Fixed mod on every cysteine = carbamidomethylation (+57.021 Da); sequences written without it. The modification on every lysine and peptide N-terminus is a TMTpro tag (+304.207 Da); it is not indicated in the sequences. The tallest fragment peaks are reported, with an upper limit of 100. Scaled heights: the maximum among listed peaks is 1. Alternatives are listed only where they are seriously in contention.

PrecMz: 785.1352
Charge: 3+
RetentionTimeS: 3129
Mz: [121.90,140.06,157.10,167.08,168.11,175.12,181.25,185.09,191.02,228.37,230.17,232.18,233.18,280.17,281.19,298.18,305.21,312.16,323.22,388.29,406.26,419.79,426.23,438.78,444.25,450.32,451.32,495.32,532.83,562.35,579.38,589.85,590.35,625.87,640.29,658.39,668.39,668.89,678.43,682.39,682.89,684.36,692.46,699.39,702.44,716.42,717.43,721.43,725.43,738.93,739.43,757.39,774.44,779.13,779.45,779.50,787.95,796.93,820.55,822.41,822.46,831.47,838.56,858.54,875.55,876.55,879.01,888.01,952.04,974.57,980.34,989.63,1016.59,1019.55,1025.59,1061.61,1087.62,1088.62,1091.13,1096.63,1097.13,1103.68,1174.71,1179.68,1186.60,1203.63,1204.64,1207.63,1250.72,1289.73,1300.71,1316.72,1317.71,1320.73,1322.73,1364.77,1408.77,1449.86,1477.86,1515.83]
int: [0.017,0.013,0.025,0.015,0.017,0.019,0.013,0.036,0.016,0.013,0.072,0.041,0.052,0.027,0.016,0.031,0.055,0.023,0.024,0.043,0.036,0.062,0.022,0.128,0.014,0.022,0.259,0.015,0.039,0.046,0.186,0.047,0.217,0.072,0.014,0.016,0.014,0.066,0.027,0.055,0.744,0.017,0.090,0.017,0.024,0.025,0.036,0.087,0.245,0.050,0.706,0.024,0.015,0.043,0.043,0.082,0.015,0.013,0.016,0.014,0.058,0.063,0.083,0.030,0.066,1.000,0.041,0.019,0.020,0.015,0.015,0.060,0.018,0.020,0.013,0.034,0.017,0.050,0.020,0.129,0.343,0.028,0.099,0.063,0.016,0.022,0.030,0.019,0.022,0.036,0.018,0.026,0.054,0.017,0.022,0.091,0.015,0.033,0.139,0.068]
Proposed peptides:
1) TKPEDANLPSLQK	secure
Precursor error: +0.1 ppm
Backbone bonds with an ion: 11 of 12
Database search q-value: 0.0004
Protein match: E3 ubiquitin-protein ligase RNF123 (Rnf123, Q5XPI3)
Species: Mus musculus
Neutral mass: 2352.384 Da
Stretches of unproven order: P3-E4
Peak identities: 876.55 (y5+), 682.89 (b7++), 739.43 (b8++), 451.32 (y1+), 590.35 (b5++), 579.38 (y2+), 1477.86 (b8+), 438.78 (y5++), 1174.71 (y8+), 1364.77 (b7+), 692.46 (y3+), 838.56 (b2+), 779.50 (y4+), 625.87 (b6++), 1515.83 (y11+), 1179.68 (b5+), 831.47 (b10++), 419.79 (b2++), 989.63 (y6+), 822.46 (b10-H2O++), 305.21 (tag ion), 562.35 (y2-NH3+), 779.45 (prec-NH3+++), 779.13 (prec-H2O+++), 879.01 (b11-H2O++), 532.83 (b4++), 406.26 (b1+), 1289.73 (y9+), 185.09 (internal-PS), 1449.86 (a8+), 298.18 (internal-LPS), 858.54 (y5-H2O+), 1103.68 (y7+), 280.17 (internal-LPS-H2O), 157.10 (internal-PS-CO), 426.23 (internal-PSLQ), 1250.72 (b6+), 952.04 (b12++), 888.01 (b11++), 820.55 (b2-H2O+), 974.57 (y12++), 167.08 (internal-PS-H2O), 495.32 (y6++), 774.44 (internal-KPED), 787.95 (b9++)

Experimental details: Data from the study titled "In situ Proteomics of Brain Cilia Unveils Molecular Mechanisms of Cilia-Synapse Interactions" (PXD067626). Species of origin: Mus musculus. The enzyme used for digestion was trypsin. Fragmentation | HCD.